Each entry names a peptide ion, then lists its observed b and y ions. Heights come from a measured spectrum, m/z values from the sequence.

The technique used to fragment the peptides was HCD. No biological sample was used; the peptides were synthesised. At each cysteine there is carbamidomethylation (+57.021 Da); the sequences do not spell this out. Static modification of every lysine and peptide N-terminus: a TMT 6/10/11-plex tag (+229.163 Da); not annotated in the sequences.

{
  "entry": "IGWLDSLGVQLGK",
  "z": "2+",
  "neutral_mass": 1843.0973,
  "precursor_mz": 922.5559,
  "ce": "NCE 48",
  "mz": [343.254, 376.276, 400.276, 433.297, 546.381, 586.355, 674.440, 699.439, 773.508, 814.466, 830.530, 901.498, 1071.604],
  "y": [61, 27, 100, 48, 25, 49, 12, 16, 5, 67, 9, 22, 20],
  "ion": ["b1", "y1", "b2", "y2", "y3", "b3", "y4", "b4", "y5", "b5", "y6", "b6", "b8"]
}

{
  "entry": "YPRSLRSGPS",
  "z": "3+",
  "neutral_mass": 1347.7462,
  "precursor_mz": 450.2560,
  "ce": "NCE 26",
  "mz": [203.103, 323.697, 367.213, 393.234, 423.755, 478.767, 501.806, 503.257, 616.341, 703.373],
  "y": [67, 75, 17, 67, 8, 33, 8, 25, 42, 100],
  "ion": ["y2", "b3^2+", "b4^2+", "b1", "b5^2+", "y9^2+", "b6^2+", "y5", "y6", "y7"]
}

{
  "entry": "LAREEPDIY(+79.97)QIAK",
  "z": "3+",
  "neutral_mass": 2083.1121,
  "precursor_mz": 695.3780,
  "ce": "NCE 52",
  "mz": [285.700, 343.254, 350.221, 376.276, 414.291, 414.742, 447.313, 463.269, 520.782, 560.397, 570.393, 577.324, 688.456, 698.839, 699.435, 828.478, 1040.557],
  "y": [25, 54, 11, 58, 38, 23, 67, 11, 100, 17, 10, 6, 5, 5, 4, 7, 20],
  "ion": ["b3^2+", "b1", "b4^2+", "y1", "b2", "b5^2+", "y2", "b6^2+", "b7^2+", "y3", "b3", "b8^2+", "y4", "b9^2+", "b4", "b5", "b7"]
}

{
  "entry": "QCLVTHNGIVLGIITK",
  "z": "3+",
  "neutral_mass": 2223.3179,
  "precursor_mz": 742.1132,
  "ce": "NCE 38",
  "mz": [358.229, 376.276, 477.323, 484.763, 518.259, 541.784, 570.295, 590.407, 626.837, 631.344, 676.371, 703.492, 730.412, 732.913, 760.513, 831.460, 873.597, 968.518, 972.665, 1142.771],
  "y": [3, 21, 31, 17, 6, 37, 100, 24, 27, 12, 9, 6, 17, 1, 26, 17, 14, 2, 8, 2],
  "ion": ["b1", "y1", "y2", "b6^2+", "b2", "b7^2+", "b8^2+", "y3", "b9^2+", "b3", "b10^2+", "y4", "b4", "b11^2+", "y5", "b5", "y6", "b6", "y7", "y9"]
}